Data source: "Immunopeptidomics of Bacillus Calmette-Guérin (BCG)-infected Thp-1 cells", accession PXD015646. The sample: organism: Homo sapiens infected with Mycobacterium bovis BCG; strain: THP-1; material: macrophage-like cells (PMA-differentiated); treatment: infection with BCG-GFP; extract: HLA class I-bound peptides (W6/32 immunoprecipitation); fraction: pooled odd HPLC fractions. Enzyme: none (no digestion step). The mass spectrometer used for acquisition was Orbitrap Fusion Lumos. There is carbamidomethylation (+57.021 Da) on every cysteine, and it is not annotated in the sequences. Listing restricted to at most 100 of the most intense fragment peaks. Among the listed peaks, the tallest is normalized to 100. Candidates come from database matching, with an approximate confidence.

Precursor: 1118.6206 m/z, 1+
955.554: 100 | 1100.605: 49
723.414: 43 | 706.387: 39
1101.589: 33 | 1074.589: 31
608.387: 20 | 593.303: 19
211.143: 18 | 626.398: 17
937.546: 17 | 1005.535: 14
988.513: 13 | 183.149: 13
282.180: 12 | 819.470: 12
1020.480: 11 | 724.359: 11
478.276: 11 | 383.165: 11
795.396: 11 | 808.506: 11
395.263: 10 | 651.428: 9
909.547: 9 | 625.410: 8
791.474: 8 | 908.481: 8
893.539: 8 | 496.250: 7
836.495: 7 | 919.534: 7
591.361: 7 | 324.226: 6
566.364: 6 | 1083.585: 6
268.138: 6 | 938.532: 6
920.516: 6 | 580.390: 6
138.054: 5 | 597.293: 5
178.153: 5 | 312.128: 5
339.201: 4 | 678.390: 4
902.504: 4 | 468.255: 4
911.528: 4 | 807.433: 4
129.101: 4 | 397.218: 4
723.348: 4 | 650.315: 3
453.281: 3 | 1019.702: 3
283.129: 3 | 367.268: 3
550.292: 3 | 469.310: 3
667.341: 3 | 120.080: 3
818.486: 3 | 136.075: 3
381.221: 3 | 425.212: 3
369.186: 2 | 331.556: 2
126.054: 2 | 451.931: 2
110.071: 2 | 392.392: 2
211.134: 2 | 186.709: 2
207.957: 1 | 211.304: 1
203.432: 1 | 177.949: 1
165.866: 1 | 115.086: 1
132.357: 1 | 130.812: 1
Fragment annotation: 136.075 -> Y immonium, 183.149 -> a(2), 211.143 -> b(2), 282.180 -> internal-PIA, 283.129 -> y(2), 324.226 -> b(3), 339.201 -> internal-PIAG, 367.268 -> a(4), 395.263 -> b(4), 580.390 -> a(6), 591.361 -> b(6)-NH3, 608.387 -> b(6), 650.315 -> y(5)-NH3, 667.341 -> y(5), 706.387 -> b(7)-NH3, 723.414 -> b(7), 724.359 -> y(6), 795.396 -> y(7), 808.506 -> a(8), 818.486 -> b(8)-H2O, 819.470 -> b(8)-NH3, 836.495 -> b(8), 908.481 -> y(8), 909.547 -> a(9), 919.534 -> b(9)-H2O, 920.516 -> b(9)-NH3, 937.546 -> b(9), 988.513 -> y(9)-NH3, 1005.535 -> y(9), 1100.605 -> parent-H2O, 1101.589 -> parent-NH3
Top hit: IPIAGRDITY
Posterior probability: 99%
Chemical formula: C51H83N13O15
Calculated monoisotopic mass: 1117.6132 Da
Explained intensity: 53%
Bond coverage: 9 of 9
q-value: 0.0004
Stretches of unproven order: none